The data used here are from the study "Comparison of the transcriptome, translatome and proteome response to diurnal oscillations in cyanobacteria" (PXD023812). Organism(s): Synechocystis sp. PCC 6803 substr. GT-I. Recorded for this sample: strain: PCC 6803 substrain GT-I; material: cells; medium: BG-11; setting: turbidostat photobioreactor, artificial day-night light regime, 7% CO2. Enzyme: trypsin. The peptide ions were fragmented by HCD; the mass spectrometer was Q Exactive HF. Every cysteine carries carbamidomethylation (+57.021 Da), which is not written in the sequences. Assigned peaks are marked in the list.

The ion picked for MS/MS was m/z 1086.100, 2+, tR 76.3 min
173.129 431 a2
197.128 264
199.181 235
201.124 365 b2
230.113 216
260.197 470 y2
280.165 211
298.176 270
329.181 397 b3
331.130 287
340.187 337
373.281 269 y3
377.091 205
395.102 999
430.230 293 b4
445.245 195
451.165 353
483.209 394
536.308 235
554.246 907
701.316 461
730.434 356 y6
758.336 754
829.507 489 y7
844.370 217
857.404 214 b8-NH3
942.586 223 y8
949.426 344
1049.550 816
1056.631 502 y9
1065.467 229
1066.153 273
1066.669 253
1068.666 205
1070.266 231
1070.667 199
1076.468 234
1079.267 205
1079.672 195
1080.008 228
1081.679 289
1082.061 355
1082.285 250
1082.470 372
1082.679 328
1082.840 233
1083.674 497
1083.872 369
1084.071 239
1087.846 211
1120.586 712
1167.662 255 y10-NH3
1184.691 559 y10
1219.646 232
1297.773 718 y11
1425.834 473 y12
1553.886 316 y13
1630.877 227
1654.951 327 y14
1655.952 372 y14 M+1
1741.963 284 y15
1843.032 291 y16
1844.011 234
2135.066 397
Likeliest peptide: SIQTSTQQLQNLVEDLLLK (0.99)
Modified residues: none
Formula: C94H163N25O33
Backbone bonds with an ion: 14 of 18
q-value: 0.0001
Organism: Synechocystis sp.
Order not shown by the fragments: S1-I2, E14-L16, L18-K19